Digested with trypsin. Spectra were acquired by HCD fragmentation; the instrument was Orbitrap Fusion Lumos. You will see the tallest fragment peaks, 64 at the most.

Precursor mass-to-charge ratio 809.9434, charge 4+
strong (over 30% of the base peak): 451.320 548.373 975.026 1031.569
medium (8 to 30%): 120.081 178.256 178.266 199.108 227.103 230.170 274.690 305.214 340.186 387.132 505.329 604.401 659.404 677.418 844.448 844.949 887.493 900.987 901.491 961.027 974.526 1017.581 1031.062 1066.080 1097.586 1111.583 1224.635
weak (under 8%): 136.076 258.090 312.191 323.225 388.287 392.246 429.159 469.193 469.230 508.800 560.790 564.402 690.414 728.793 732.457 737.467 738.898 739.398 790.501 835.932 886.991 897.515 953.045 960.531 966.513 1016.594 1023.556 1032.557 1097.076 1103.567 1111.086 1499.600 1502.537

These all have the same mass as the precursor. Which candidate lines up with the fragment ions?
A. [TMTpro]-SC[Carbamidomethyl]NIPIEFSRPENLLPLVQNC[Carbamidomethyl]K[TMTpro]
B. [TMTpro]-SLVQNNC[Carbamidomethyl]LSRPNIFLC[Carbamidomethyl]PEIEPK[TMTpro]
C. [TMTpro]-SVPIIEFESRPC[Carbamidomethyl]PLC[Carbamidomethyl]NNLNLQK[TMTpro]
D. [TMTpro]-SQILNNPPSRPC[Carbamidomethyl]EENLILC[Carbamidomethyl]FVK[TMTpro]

B = [TMTpro]-SLVQNNC[Carbamidomethyl]LSRPNIFLC[Carbamidomethyl]PEIEPK[TMTpro].

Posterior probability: 99%
Peak labels: y2 (548.373), b14++ isotope (975.026), y1 (451.320), b15++ isotope (1031.569), int(PE) (227.103), b14++ (974.526), b13++ isotope (901.491), b15++ (1031.062), b13++ (900.987), immonium F (120.081), y3 (677.418), b12++ isotope (844.949), y3-H2O (659.404), b3 (604.401), int(PE-CO) (199.108), b12++ (844.448), int(C[Carbamidomethyl]PE) (387.132), whole tag (305.214), b2 (505.329), y2++ (274.690), int(PEI) (340.186), int(PEIE) (469.230), y6 (1016.594), b1 (392.246), b4 (732.457), b16++ (1111.086), b10++ (738.898), b10++ isotope (739.398), y4 (790.501), y6++ (508.800), int(C[Carbamidomethyl]P) (258.090), b12-NH3++ (835.932)